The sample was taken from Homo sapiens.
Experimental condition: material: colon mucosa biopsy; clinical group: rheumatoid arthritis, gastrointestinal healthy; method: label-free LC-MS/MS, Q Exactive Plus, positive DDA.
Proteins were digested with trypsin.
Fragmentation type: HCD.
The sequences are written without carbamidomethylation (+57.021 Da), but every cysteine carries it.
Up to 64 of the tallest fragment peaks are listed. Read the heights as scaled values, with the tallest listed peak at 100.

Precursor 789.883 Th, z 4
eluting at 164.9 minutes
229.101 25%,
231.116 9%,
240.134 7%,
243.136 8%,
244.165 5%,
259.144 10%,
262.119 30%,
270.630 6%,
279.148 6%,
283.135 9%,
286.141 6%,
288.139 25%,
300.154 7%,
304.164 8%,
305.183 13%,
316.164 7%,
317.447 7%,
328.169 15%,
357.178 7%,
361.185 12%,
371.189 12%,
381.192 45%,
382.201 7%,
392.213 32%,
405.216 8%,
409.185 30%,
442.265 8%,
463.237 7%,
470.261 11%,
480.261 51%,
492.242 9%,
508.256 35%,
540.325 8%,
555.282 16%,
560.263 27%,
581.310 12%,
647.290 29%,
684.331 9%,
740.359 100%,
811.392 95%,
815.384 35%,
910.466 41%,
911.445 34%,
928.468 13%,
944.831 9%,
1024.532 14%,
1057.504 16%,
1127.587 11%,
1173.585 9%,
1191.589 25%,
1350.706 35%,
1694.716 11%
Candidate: FGAFHSPALEDADFDGKPMVLVAGQYSTGK picked at isotope +1 (confidence 90%)
Mods: none | Elemental formula: C143H211N35O44S | Calculated mass: 3154.5070 Da | Matched intensity: 50% | From protein: EH domain-containing protein 2 (EHD2, Q9NZN4) | Observed mass: 3155.503 Da (M+1 peak) | Residues the ladder does not order: F1-H5, P7-A8, D11-K17, P18-L21, G24-Q25, T28-K30
Annotated peaks:
229.101 25% internal PM,
231.116 9% internal MV,
240.134 7% ?,
243.136 8% internal LE,
244.165 5% ?,
259.144 10% ?,
262.119 30% ?,
270.630 6% ?,
279.148 6% ?,
283.135 9% ?,
286.141 6% ?,
288.139 25% ?,
300.154 7% ?,
304.164 8% ?,
305.183 13% y3,
316.164 7% ?,
317.447 7% ?,
328.169 15% internal PMV,
357.178 7% ?,
361.185 12% ?,
371.189 12% ?,
381.192 45% ?,
382.201 7% ?,
392.213 32% y4,
405.216 8% ?,
409.185 30% ?,
442.265 8% ?,
463.237 7% ?,
470.261 11% ?,
480.261 51% ?,
492.242 9% ?,
508.256 35% ?,
540.325 8% internal PMVLV,
555.282 16% y5,
560.263 27% b5,
581.310 12% ?,
647.290 29% b6,
684.331 9% ?,
740.359 100% y7,
811.392 95% y8,
815.384 35% b8,
910.466 41% y9,
911.445 34% ?,
928.468 13% b9,
944.831 9% ?,
1024.532 14% ?,
1057.504 16% b10,
1127.587 11% ?,
1173.585 9% ?,
1191.589 25% ?,
1350.706 35% y13,
1694.716 11% ?